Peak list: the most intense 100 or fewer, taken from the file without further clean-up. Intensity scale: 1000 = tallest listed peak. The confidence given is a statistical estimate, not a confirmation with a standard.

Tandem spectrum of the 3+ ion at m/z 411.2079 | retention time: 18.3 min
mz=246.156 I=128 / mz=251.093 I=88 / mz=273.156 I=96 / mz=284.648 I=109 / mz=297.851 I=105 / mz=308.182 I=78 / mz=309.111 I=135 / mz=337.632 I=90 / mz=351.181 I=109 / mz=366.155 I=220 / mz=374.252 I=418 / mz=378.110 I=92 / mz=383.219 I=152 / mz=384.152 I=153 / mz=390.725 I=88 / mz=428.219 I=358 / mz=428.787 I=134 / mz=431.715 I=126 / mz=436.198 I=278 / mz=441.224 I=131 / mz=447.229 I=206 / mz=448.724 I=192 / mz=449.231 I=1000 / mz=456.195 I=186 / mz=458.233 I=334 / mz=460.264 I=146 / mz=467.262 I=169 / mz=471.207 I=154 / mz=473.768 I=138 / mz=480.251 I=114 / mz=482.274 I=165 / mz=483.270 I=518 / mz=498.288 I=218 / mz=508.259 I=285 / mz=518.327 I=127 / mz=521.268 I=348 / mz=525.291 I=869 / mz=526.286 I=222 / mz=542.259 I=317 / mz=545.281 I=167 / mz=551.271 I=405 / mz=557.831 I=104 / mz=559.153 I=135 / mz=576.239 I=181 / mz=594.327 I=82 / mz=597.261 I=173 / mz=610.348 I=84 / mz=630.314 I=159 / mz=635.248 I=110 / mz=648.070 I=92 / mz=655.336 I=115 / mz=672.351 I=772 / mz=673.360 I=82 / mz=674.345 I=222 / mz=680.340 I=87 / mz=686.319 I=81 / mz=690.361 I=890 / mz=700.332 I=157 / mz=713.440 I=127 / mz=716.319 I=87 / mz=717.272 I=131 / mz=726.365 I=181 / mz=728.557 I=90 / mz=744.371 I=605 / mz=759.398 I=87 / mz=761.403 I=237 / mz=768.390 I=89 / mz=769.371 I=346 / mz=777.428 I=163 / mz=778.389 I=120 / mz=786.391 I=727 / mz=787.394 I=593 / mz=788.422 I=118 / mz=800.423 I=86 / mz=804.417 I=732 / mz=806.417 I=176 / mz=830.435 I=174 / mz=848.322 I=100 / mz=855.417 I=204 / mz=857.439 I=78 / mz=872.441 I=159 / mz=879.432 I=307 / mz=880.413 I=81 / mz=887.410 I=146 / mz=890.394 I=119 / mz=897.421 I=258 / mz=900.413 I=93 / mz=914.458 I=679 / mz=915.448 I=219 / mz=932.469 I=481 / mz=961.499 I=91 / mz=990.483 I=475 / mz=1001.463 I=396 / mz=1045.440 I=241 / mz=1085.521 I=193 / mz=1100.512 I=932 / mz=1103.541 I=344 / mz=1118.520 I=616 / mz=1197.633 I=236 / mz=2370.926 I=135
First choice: TASAPNLAETEK (0.85)
PTMs: none | Chemical formula: C51H86N14O21 | Calculated mass: 1230.6092 Da | Error: -5.9 ppm | Share of listed intensity explained: 23% | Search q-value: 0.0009 | Source protein: Liprin-beta-1 (PPFIBP1, Q86W92) | Residues: 538-549 | Precursor neutral mass: 1230.602 Da | Stretches of unproven order: T1-P5, T10-E11
Fragment annotation: {"428.219": "b_5", "521.268": "y_10-H2O(2+)", "542.259": "b_6", "655.336": "b_7", "672.351": "y_6-H2O", "673.360": "y_6-H2O iso1", "690.361": "y_6", "726.365": "b_8", "786.391": "y_7-H2O", "787.394": "y_7-H2O iso1", "804.417": "y_7", "855.417": "b_9", "1085.521": "b_11"}

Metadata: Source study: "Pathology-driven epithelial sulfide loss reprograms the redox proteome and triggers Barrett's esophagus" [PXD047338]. organism=Homo sapiens. Sample details: material: esophageal biopsy. Peptides were generated by digestion with trypsin. The peptides were measured on timsTOF Pro 2.